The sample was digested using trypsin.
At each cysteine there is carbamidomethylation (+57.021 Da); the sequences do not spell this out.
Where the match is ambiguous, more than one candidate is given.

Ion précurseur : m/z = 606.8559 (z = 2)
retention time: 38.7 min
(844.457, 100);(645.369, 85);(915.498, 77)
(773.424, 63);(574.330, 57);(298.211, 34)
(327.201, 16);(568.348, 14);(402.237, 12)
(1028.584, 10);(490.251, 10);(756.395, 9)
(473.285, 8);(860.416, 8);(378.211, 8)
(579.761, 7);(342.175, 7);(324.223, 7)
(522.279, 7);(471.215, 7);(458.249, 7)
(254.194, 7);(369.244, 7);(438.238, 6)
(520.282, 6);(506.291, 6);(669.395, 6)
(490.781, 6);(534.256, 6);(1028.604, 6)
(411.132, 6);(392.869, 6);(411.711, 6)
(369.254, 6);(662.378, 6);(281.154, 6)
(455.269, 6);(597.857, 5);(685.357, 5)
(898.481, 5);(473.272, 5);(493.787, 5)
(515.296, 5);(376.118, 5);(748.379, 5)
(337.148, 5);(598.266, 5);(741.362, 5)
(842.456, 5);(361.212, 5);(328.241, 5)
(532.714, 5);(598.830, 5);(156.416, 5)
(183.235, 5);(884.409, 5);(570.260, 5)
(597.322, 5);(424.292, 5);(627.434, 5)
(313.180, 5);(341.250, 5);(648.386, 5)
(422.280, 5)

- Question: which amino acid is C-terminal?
  R = arginine.

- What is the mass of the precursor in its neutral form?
  Neutral mass: 1211.697 Da; formula: (m/z − 1.00728) × 2.

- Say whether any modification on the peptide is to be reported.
  No reportable modification.

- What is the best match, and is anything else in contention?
  ALIAAQATALNR
Estimated probability: 99%

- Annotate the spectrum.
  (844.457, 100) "y8";(645.369, 85) "y6";(915.498, 77) "y9"
(773.424, 63) "y7";(574.330, 57) "y5";(298.211, 34) "b3"
(327.201, 16) "?";(568.348, 14) "b6";(402.237, 12) "?"
(1028.584, 10) "y10";(490.251, 10) "?";(756.395, 9) "y7-NH3"
(473.285, 8) "y4";(860.416, 8) "?";(378.211, 8) "y7-H2O++"
(579.761, 7) "?";(342.175, 7) "int AAQA";(324.223, 7) "?"
(522.279, 7) "?";(471.215, 7) "?";(458.249, 7) "y9++"
(254.194, 7) "?";(369.244, 7) "?";(438.238, 6) "?"
(520.282, 6) "?";(506.291, 6) "y10-NH3++";(669.395, 6) "?"
(490.781, 6) "?";(534.256, 6) "?";(1028.604, 6) "?"
(411.132, 6) "?";(392.869, 6) "?";(411.711, 6) "?"
(369.254, 6) "b4";(662.378, 6) "?";(281.154, 6) "?"
(455.269, 6) "y4-H2O";(597.857, 5) "p-H2O++";(685.357, 5) "?"
(898.481, 5) "y9-NH3";(473.272, 5) "?";(493.787, 5) "?"
(515.296, 5) "?";(376.118, 5) "?";(748.379, 5) "?"
(337.148, 5) "?";(598.266, 5) "?";(741.362, 5) "?"
(842.456, 5) "?";(361.212, 5) "?";(328.241, 5) "?"
(532.714, 5) "?";(598.830, 5) "?";(156.416, 5) "?"
(183.235, 5) "?";(884.409, 5) "?";(570.260, 5) "?"
(597.322, 5) "?";(424.292, 5) "?";(627.434, 5) "?"
(313.180, 5) "?";(341.250, 5) "?";(648.386, 5) "?"
(422.280, 5) "b5-H2O"

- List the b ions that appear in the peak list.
  b3, b4 and b6.

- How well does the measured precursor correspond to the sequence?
  Referenced to the computed m/z of 606.8566, the error is -1.1 ppm.